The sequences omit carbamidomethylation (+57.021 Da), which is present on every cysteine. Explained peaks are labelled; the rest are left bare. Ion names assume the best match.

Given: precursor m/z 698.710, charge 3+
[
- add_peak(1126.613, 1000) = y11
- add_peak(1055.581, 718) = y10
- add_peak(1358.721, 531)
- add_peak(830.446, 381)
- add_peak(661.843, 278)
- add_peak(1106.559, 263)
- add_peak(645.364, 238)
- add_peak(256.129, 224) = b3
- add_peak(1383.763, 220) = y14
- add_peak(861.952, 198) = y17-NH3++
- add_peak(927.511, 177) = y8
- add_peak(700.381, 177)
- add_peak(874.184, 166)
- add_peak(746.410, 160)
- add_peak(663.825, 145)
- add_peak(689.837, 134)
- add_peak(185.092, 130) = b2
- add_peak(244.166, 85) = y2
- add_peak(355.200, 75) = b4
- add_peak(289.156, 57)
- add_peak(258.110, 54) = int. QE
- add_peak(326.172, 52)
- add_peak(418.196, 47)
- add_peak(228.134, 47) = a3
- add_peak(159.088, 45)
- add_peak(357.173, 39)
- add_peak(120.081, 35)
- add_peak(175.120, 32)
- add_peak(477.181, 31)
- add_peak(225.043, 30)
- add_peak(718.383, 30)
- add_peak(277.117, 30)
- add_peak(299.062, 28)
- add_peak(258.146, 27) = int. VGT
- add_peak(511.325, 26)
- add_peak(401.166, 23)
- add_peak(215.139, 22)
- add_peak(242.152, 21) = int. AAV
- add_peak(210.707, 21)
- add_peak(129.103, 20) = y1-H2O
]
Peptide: (ac)-AAAVQEVGTVAGASTRPELPK (35%)
Neutral mass: 2093.108 Da

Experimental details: Sample organism: Chlamydomonas reinhardtii. Sample details: material: cells, membrane-enriched pellet; treatment: UV-B; time: 16 h; medium: High Salt Medium. The protein sample was treated with trypsin for digestion. Instrument for these spectra: Q Exactive HF.